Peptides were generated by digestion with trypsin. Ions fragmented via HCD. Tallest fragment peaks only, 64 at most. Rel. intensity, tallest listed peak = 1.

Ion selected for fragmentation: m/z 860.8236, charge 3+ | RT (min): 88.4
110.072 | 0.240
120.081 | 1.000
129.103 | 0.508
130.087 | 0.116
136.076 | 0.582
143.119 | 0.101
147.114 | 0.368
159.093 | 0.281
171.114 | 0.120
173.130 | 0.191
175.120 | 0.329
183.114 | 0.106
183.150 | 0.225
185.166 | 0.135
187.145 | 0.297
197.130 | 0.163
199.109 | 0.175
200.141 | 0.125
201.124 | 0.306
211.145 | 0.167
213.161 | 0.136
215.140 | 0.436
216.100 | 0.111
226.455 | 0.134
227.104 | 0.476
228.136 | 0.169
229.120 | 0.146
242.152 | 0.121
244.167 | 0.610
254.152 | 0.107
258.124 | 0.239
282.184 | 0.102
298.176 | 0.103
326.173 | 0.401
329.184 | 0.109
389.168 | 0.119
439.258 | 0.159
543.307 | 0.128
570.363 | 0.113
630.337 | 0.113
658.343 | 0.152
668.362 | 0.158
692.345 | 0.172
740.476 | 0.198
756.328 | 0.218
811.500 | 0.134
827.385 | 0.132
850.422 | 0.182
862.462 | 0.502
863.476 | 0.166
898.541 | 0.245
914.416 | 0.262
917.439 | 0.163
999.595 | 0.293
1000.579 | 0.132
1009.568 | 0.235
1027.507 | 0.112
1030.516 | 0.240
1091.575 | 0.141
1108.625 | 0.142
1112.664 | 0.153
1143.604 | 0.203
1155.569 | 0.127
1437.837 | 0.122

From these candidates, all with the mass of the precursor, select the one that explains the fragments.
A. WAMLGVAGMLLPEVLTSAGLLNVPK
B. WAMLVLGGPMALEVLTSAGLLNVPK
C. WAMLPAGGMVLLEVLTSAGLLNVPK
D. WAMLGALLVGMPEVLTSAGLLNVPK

The peptide is WAMLGVAGMLLPEVLTSAGLLNVPK (A).

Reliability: probable, 90%
Peaks accounted for: 244.167: y2; 129.103: y1-H2O; 326.173: int(PEV); 147.114: y1; 999.595: y10; 159.093: Imm-W; 898.541: y9; 1030.516: b10; 258.124: b2; 1143.604: b11; 740.476: y7; 228.136: int(GVA); 917.439: b9; 439.258: int(LPEV); 1112.664: y11; 658.343: b6; 811.500: y8; 1437.837: y14; 242.152: int(AGL); 389.168: b3; 130.087: y1-NH3; 570.363: y5; 216.100: int(SAG); 329.184: int(SAGL)